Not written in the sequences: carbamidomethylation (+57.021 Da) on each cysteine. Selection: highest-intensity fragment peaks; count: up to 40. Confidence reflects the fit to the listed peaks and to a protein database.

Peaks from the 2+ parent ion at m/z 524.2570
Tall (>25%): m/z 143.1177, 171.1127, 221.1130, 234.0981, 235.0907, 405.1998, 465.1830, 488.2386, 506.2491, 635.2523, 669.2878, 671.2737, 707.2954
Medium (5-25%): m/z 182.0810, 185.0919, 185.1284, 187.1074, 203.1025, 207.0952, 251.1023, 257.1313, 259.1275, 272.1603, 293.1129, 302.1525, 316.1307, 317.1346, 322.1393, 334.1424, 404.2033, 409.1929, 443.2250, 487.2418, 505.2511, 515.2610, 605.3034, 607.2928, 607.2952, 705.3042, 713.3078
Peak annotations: 171.1127 (y2-H2O) | 705.3042 (y7) | 713.3078 (b8-H2O)
Suggested sequence: TAGLDDASQVA
Confidence in the match: 0.60
Other contenders: none close

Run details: The biological source of the sample is Schaalia odontolytica. Sample details: material: cell wall; medium: brain heart infusion (BHI) broth; time: 24 h growth; extract: mutanolysin-released cell wall proteins. Proteins were subjected to digestion with trypsin. Source instrument: Orbitrap Fusion.